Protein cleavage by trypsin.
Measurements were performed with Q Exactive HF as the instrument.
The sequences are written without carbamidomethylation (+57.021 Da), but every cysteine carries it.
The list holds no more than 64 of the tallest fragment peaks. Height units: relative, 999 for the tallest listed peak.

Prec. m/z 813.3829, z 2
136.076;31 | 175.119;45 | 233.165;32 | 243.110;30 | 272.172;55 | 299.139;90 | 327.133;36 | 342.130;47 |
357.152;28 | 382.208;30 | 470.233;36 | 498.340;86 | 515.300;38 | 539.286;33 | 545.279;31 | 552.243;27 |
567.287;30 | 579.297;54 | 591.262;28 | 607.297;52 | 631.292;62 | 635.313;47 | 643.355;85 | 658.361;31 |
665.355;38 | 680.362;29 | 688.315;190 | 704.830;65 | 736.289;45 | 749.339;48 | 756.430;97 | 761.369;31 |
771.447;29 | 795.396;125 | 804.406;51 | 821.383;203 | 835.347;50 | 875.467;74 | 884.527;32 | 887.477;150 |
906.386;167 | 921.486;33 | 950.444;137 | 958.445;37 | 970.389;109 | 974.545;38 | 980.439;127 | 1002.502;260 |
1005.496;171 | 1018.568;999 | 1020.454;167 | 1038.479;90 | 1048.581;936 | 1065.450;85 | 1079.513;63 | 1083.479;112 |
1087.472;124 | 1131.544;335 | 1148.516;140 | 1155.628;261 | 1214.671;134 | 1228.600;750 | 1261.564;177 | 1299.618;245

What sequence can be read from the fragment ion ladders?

Precursor: m/z 813.3829; charge: 2+; neutral mass: 1624.751 Da.

y ladder from the C-terminus, baseline water + proton = 19.018:
y1 175.119: +156.101 = R
y2 272.172: +97.053 = P
y 515.300: +243.128 = possibly D + K, or R + S
y 643.355: +128.055 = Q
y 756.430: +113.075 = L/I
y 887.477: +131.047 = M
y 1002.502: +115.025 = D
y 1131.544: +129.042 = E
y 1228.600: +97.056 = P
y 1299.618: +71.018 = A
How far from the last y ion to MH+? 326.14 = perhaps Y + Y

These singly charged ions give only part of the sequence: (326.14 Da)APEDMLQ(243.128 Da)PR. L is written for L/I.

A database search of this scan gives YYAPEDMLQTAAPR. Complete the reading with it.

326.14 Da is YY, whose residues add up to 326.127.
243.128 Da is TAA, whose residues add up to 243.122.
The whole peptide comes to 1624.756 Da, against 1624.751 measured.

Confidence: 0.90
What each peak is:
mz,ion
136.076,Imm-Y
175.119,y1
272.172,y2
299.139,a2
327.133,b2
342.130,int. PED
515.300,y5
643.355,y6
756.430,y7
887.477,y8
1002.502,y9
1131.544,y10
1228.600,y11
1299.618,y12